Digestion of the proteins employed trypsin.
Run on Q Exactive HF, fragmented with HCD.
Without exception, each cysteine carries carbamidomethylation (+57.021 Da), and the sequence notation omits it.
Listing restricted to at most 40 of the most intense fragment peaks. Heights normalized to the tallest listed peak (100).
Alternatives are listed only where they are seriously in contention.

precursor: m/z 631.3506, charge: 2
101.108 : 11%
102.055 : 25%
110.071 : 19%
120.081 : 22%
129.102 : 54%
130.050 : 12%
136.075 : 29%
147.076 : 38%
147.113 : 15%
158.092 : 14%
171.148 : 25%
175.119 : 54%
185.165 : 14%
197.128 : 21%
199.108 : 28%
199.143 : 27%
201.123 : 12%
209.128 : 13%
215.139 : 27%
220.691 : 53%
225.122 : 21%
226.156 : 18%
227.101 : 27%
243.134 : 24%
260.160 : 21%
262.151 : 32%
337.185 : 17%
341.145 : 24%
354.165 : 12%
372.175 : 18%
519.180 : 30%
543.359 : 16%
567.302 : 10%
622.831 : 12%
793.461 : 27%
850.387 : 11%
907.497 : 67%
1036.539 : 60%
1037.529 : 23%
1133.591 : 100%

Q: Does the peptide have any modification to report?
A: None to report.

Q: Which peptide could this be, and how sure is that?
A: KPENYSAILAR
Posterior probability: 0.99

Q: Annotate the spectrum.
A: 175.119 [y1], 543.359 [y5], 793.461 [y7], 907.497 [y8], 1036.539 [y9], 1133.591 [y10], 567.302 [y10^2], 226.156 [b2], 158.092 [y1-17], 209.128 [b2-17], 337.185 [b3-18], 101.108 [a1], 622.831 [prec-17^2], 199.108 [int PE-28], 227.101 [int PE], 341.145 [int PEN], 102.055 [immonium E], 136.075 [immonium Y]